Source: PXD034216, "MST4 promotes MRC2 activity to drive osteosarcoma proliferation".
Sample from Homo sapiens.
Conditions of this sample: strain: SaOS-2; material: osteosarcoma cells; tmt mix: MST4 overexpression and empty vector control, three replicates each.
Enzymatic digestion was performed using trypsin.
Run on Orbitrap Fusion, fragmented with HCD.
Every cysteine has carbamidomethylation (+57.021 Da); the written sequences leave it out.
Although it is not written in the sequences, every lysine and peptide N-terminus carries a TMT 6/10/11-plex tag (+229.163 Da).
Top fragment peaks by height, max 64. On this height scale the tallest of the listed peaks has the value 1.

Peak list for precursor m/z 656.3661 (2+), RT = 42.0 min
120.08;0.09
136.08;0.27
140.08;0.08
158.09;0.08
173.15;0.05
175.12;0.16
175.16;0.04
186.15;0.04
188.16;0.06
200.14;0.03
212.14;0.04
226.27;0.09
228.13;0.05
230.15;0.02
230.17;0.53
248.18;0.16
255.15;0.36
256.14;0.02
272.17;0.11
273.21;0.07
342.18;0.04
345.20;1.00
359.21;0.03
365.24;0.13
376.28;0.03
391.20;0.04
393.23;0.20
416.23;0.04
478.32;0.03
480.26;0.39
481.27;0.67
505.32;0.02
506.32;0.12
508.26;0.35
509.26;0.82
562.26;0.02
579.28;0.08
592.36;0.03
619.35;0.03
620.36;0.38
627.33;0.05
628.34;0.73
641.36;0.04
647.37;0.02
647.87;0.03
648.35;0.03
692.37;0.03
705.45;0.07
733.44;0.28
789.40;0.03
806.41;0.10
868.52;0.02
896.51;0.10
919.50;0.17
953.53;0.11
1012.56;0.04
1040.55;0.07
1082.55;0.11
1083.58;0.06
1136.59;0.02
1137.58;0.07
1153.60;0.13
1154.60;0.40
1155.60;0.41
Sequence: YLNLYGSPR (very strong)
Elemental formula: C58[13C]4H95N14[15N]O16
Monoisotopic mass: 1310.7186 Da
Error: -0.7 ppm
Intensity explained: 37%
Order taken from the database: none
Marked peaks: intact tag at 230.17, b(3) at 620.36, y(2)-NH3 at 255.15, b(4) at 733.44, immonium Y at 136.08, b(1) at 393.23, y(8) at 919.50, y(1) at 175.12, a(1) at 365.24, b(2) at 506.32, y(2) at 272.17, b(6) at 953.53, y(7) at 806.41, b(5) at 896.51, y(1)-NH3 at 158.09, y(5) at 579.28, a(4) at 705.45, b(7) at 1040.55, a(7) at 1012.56, y(3)-NH3 at 342.18, y(4) at 416.23, int(NLY) at 391.20, y(6) at 692.37, y(7)-NH3 at 789.40, precursor-H2O^2 M+1 at 647.87, a(3) at 592.36, a(2) at 478.32, y(3) at 359.21, precursor-H2O^2 at 647.37, y(5)-NH3 at 562.26